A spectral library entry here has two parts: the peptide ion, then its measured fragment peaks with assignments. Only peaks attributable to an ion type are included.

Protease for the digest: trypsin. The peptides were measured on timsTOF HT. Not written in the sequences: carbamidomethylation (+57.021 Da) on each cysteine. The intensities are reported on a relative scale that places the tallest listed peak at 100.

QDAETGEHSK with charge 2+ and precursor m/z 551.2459
227.069 = 2% b2-NH3
315.130 = 3% b3
353.193 = 2% y3-H2O
371.205 = 3% y3
394.184 = 2% y7²⁺
425.667 = 2% b8-H2O²⁺
426.161 = 2% b4-H2O
427.146 = 2% b4-NH3
500.251 = 2% y4
528.196 = 5% b5-NH3
542.237 = 100% precursor-H2O²⁺
557.271 = 12% y5
640.306 = 4% y6-H2O
658.318 = 30% y6
769.352 = 2% y7-H2O
787.355 = 8% y7
858.401 = 19% y8
937.368 = 3% b9-H2O
973.426 = 7% y9
1101.484 = 70% precursor
Estimated probability: 99%

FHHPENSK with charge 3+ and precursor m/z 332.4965
285.131 = 52% b2
348.191 = 42% y3
422.194 = 43% b3
424.706 = 22% y7²⁺
459.217 = 28% y4-H2O
460.200 = 18% y4-NH3
477.230 = 44% y4
574.285 = 100% y5
Estimated probability: 98%

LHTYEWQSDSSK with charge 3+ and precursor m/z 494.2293
317.145 = 5% y6-H2O²⁺
321.180 = 7% y3
352.194 = 9% b3
410.680 = 6% y7-NH3²⁺
436.206 = 13% y4
497.249 = 6% b4-H2O
505.227 = 9% y5-H2O
515.260 = 16% b4
523.236 = 100% y5
616.311 = 15% a5
626.293 = 7% b5-H2O
633.284 = 10% y6-H2O
634.269 = 45% y6-NH3
644.305 = 86% b5
651.294 = 65% y6
837.377 = 9% y7
958.441 = 9% b7
Estimated probability: 99%

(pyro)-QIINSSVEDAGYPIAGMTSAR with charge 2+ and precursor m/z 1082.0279
434.239 = 6% y4
539.282 = 13% b5
565.276 = 7% y5
608.299 = 9% b6-H2O
622.300 = 26% y6
693.337 = 44% y7
707.374 = 34% b7-H2O
725.386 = 19% b7
854.430 = 6% b8
855.431 = 6% b8+i
856.402 = 5% y17²⁺
903.471 = 100% y9
913.436 = 4% y18²⁺
1040.488 = 26% b10
1066.543 = 9% y10
1097.506 = 11% b11
1123.562 = 12% y11
1194.595 = 4% y12
1438.658 = 8% y14
Estimated probability: 99%